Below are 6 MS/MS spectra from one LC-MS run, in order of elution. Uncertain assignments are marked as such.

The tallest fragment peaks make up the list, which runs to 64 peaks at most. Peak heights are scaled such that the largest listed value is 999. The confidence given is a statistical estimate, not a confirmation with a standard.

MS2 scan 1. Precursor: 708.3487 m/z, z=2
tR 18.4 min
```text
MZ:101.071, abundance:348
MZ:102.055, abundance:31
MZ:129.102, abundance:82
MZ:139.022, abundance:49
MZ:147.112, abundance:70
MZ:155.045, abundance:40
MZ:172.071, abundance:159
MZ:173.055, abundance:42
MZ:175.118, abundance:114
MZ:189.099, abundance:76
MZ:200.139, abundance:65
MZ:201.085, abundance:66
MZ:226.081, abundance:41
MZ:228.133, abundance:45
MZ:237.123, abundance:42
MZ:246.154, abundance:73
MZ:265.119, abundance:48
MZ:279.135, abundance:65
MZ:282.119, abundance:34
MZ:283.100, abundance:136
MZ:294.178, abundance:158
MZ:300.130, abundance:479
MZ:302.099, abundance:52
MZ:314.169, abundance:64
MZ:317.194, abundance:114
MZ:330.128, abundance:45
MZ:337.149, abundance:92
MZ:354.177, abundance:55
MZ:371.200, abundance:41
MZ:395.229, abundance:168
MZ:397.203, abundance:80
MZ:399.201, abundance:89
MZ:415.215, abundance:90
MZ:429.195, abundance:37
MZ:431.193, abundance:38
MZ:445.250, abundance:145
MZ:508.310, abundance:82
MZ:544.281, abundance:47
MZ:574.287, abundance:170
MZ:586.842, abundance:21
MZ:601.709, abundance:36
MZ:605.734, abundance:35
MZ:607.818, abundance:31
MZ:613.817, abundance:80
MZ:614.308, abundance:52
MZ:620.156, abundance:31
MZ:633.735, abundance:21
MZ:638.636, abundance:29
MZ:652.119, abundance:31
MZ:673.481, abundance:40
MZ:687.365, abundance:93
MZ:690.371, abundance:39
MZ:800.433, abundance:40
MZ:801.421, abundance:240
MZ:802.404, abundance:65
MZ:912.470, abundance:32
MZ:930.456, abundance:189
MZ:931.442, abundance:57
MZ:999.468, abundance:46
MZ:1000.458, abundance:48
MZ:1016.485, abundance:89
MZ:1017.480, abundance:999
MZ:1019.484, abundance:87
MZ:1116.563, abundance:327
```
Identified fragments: 175.118 [y1]; 246.154 [y2]; 317.194 [y3]; 445.250 [y4]; 574.287 [y5]; 687.365 [y6]; 801.421 [y7]; 930.456 [y8]; 1017.480 [y9]; 1116.563 [y10]; 172.071 [b2]; 300.130 [b3]; 399.201 [b4]; 912.470 [y8-H2O]; 999.468 [y9-H2O]; 1000.458 [y9-NH3]; 613.817 [y11-H2O^2]; 614.308 [y11-NH3^2]; 155.045 [b2-NH3]; 282.119 [b3-H2O]; 283.100 [b3-NH3]; 371.200 [a4]; 200.139 [internal-QV-CO]; 228.133 [internal-QV]; 101.071 [imm. Q]; 102.055 [imm. E]
Candidates:
1. GNQVSENLQ[Deamidated]QAAR (high, 98%)
Backbone bonds with an ion: 11 of 12 | Residues the ladder does not order: G1-N2

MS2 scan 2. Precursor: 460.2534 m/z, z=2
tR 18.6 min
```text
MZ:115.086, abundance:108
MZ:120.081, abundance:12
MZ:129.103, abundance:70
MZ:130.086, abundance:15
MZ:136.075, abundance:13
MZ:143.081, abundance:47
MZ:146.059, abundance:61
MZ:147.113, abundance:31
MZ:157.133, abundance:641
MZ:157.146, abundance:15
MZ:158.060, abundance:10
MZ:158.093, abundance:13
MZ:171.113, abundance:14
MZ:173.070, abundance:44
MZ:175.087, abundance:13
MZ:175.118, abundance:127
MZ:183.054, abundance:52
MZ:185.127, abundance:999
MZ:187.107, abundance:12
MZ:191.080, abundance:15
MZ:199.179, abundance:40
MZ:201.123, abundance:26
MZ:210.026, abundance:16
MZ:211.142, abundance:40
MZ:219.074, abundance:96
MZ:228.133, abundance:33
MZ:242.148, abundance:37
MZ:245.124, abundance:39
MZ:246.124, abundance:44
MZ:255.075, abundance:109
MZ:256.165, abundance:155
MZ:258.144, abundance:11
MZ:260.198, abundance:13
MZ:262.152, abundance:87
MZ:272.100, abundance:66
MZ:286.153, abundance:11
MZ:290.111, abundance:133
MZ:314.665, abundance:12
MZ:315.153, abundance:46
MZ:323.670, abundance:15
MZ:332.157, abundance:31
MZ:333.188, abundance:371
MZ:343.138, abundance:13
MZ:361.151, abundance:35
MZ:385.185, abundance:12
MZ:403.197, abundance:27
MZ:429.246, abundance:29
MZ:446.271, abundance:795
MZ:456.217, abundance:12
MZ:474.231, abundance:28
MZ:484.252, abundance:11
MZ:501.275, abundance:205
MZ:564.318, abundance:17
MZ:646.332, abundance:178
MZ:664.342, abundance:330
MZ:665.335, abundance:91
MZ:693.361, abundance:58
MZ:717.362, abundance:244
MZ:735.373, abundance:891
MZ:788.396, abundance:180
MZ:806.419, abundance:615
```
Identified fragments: 175.118 [y1]; 262.152 [y2]; 333.188 [y3]; 446.271 [y4]; 664.342 [y5]; 735.373 [y6]; 806.419 [y7]; 185.127 [b2]; 256.165 [b3]; 474.231 [b4]; 158.093 [y1-NH3]; 245.124 [y2-NH3]; 429.246 [y4-NH3]; 646.332 [y5-H2O]; 323.670 [y5-H2O^2]; 717.362 [y6-H2O]; 788.396 [y7-H2O]; 456.217 [b4-H2O]; 157.133 [a2]; 115.086 [internal-AA-CO]; 143.081 [internal-AA]; 290.111 [internal-AW[Dioxidation]]; 332.157 [internal-W[Dioxidation]I]; 361.151 [internal-AAW[Dioxidation]]; 403.197 [internal-AW[Dioxidation]I]
Candidates:
1. IAAW[Dioxidation]IASR (fairly high, 90%)
Backbone bonds with an ion: 7 of 7 | Protein match: Protease HtpX homolog (htpX, O31657) | Residues the ladder does not order: none

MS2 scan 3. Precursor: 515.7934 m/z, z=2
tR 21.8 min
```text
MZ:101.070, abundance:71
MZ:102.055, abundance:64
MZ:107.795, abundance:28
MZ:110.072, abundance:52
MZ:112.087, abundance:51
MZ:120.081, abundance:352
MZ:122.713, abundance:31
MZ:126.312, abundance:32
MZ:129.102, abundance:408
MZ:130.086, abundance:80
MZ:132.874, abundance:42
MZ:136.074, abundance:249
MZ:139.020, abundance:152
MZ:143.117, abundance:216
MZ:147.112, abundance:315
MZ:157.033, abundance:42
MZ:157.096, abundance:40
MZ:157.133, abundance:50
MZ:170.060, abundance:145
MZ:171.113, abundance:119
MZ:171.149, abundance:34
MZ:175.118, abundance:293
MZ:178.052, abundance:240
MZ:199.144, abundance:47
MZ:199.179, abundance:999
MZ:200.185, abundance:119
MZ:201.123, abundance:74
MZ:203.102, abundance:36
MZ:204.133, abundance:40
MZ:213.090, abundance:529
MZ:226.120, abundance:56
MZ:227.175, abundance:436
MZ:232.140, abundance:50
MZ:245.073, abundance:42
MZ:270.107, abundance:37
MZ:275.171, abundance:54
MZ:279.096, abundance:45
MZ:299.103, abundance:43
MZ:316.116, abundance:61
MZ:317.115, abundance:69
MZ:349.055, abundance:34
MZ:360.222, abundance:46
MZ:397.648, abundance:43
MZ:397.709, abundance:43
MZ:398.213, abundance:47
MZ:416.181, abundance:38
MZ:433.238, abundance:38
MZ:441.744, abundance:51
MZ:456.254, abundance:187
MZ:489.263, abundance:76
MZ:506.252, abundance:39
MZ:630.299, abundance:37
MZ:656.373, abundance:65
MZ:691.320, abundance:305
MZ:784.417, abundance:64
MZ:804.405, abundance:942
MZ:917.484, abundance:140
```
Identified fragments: 147.112 [y1]; 360.222 [y3]; 489.263 [y4]; 691.320 [y6]; 804.405 [y7]; 917.484 [y8]; 227.175 [b2]; 129.102 [y1-H2O]; 130.086 [y1-NH3]; 199.179 [a2]; 201.123 [internal-LS]
Candidates:
1. IILSDQ[Deamidated]NVK (medium, 70%)
2. ILLNDDTVK (very low, 30%)
Another sequence also explains some of the peaks.

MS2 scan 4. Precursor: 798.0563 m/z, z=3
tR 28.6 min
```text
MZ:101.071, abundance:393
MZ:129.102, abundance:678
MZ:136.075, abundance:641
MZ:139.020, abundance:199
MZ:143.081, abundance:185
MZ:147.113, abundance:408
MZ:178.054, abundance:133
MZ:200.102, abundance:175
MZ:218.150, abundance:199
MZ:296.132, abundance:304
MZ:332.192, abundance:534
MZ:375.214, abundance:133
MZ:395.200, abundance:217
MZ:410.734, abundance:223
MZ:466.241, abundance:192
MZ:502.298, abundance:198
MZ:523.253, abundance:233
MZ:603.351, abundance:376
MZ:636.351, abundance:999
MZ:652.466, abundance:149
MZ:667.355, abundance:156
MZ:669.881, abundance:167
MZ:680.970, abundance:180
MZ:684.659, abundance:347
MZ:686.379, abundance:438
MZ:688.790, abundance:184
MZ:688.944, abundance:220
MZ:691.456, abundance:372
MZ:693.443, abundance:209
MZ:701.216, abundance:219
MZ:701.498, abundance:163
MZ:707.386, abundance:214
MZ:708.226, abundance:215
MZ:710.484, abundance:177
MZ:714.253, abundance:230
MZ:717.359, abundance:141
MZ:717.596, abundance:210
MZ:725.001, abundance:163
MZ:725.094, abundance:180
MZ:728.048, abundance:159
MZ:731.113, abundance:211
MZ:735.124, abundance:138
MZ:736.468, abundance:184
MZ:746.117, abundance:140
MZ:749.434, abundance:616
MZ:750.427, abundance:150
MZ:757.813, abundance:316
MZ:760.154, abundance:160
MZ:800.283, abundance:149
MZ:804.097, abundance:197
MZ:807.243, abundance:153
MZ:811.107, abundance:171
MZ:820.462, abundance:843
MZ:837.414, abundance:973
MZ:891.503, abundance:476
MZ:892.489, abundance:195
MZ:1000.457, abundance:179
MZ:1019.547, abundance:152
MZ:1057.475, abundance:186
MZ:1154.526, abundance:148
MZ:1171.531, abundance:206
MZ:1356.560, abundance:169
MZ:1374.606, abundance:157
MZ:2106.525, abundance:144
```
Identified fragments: 147.113 [y1]; 218.150 [y2]; 332.192 [y3]; 502.298 [y5]; 603.351 [y6]; 837.414 [y8]; 1000.457 [y9]; 1171.531 [y11]; 296.132 [b3]; 395.200 [b4]; 466.241 [b5]; 523.253 [b6]; 636.351 [b7]; 749.434 [b8]; 375.214 [b8^2]; 820.462 [b9]; 410.734 [b9^2]; 891.503 [b10]; 1019.547 [b11]; 129.102 [y1-H2O]; 686.379 [y7-CH4SO]; 1154.526 [y11-NH3]; 1356.560 [y13-NH3]; 143.081 [internal-AA]; 200.102 [internal-AQ]; 101.071 [imm. Q]; 136.075 [imm. Y]
Candidates:
1. GTHVAGIIAAQSDNGYSM[Oxidation]TGLNAK (high, 99%)
Backbone bonds with an ion: 17 of 23 | Protein match: Cell wall-associated protease (wprA, P54423) | Residues the ladder does not order: G1-H3, S12-D13, N14-G15, S17-M18, G20-L21

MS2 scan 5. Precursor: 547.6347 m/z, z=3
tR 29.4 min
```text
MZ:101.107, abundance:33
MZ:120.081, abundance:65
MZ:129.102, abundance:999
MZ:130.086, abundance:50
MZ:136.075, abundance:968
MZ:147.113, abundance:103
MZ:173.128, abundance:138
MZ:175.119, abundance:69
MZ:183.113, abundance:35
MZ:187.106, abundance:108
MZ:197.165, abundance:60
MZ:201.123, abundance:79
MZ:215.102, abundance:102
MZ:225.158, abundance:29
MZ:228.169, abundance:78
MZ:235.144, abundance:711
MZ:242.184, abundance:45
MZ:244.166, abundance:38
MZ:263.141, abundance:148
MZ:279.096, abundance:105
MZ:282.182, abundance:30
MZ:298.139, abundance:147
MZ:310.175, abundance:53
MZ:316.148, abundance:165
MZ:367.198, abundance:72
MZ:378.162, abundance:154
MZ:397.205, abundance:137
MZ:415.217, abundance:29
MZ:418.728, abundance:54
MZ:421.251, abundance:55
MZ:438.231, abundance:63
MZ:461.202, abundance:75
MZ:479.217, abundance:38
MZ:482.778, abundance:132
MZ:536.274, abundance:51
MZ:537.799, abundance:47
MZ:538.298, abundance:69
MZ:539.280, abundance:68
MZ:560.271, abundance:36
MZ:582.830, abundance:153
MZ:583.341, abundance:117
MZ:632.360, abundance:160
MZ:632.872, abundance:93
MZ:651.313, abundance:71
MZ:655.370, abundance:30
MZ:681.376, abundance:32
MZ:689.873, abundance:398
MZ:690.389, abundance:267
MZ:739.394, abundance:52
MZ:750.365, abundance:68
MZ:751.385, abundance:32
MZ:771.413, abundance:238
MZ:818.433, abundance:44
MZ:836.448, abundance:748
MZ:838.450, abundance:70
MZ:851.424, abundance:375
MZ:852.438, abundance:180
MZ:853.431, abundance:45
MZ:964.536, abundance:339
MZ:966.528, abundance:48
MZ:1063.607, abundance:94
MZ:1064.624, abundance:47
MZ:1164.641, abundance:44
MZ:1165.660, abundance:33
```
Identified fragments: 147.113 [y1]; 310.175 [y2]; 367.198 [y3]; 438.231 [y4]; 539.280 [y5]; 739.394 [y7]; 836.448 [y8]; 418.728 [y8^2]; 964.536 [y9]; 482.778 [y9^2]; 1063.607 [y10]; 1164.641 [y11]; 582.830 [y11^2]; 632.360 [y12^2]; 689.873 [y13^2]; 771.413 [y14^2]; 263.141 [b2]; 378.162 [b3]; 129.102 [y1-H2O]; 130.086 [y1-NH3]; 818.433 [y8-H2O]; 681.376 [y13-NH3^2]; 560.271 [b5-H2O]; 235.144 [a2]; 173.128 [internal-VT-CO]; 183.113 [internal-VT-H2O]; 187.106 [internal-DV-CO]; 201.123 [internal-VT]; 215.102 [internal-DV]; 228.169 [internal-VK]; 279.096 [internal-YD]; 298.139 [internal-DVT-H2O]; 316.148 [internal-DVT]; 415.217 [internal-DVTV]; 101.107 [imm. K]; 136.075 [imm. Y]
Candidates:
1. VYDVTVKPSITAGYK (high, 99%)
Backbone bonds with an ion: 13 of 14 | Protein match: Bacillopeptidase F (bpr, P16397) | Residues the ladder does not order: S9-I10

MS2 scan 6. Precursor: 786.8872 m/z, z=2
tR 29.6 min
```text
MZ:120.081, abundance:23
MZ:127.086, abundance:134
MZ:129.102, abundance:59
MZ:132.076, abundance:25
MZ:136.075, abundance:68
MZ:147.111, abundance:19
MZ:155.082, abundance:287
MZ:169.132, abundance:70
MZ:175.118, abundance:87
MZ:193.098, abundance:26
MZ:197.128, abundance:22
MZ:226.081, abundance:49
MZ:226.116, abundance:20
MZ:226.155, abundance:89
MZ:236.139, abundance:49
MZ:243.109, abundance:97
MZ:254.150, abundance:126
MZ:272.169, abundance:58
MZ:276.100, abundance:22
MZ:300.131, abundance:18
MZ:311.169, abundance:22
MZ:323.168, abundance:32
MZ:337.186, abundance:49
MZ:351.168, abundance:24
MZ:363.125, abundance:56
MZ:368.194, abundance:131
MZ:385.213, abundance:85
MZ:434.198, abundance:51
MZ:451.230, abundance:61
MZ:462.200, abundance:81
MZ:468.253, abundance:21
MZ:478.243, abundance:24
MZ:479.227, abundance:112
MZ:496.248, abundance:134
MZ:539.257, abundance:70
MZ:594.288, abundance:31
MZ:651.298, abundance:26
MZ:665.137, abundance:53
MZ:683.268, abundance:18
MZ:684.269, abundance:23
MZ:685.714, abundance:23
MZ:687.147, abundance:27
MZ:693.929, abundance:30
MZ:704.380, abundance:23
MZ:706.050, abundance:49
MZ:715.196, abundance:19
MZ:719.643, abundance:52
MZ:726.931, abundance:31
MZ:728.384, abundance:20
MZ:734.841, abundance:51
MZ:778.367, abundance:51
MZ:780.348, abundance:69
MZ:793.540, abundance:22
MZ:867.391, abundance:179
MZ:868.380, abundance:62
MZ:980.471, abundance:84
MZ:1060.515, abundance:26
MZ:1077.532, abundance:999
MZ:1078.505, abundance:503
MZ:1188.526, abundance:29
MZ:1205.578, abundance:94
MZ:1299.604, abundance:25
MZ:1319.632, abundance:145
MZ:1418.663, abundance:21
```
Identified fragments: 175.118 [y1]; 451.230 [y3]; 651.298 [y5]; 780.348 [y6]; 867.391 [y7]; 434.198 [y7^2]; 980.471 [y8]; 1077.532 [y9]; 539.257 [y9^2]; 1205.578 [y10]; 1319.632 [y11]; 155.082 [b2]; 254.150 [b3]; 368.194 [b4]; 496.248 [b5]; 1060.515 [y9-NH3]; 594.288 [y10-H2O^2]; 236.139 [b3-H2O]; 351.168 [b4-NH3]; 478.243 [b5-H2O]; 479.227 [b5-NH3]; 127.086 [a2]; 226.155 [a3]; 468.253 [a5]; 778.367 [p-NH3^2]; 169.132 [internal-PV-CO]; 197.128 [internal-PV]; 243.109 [internal-NQ]; 120.081 [imm. F]
Candidates:
1. GPVNQPISEEAFER (high, 99%)
Backbone bonds with an ion: 10 of 13 | Protein match: Phosphoenolpyruvate carboxykinase (ATP) (pckA, P54418) | Residues the ladder does not order: G1-P2, E10-A11, F12-E13

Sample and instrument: Species of origin: Bacillus subtilis. Cell pellets lysed in urea/CTAB buffer, proteins embedded in photopolymerised polyacrylamide plugs, reduced, alkylated, in-gel trypsin digestion; nanoLC C18 (nanoACQUITY) coupled to Q Exactive Plus, positive mode, top-10 data-dependent HCD. Peptides were produced with trypsin as the protease.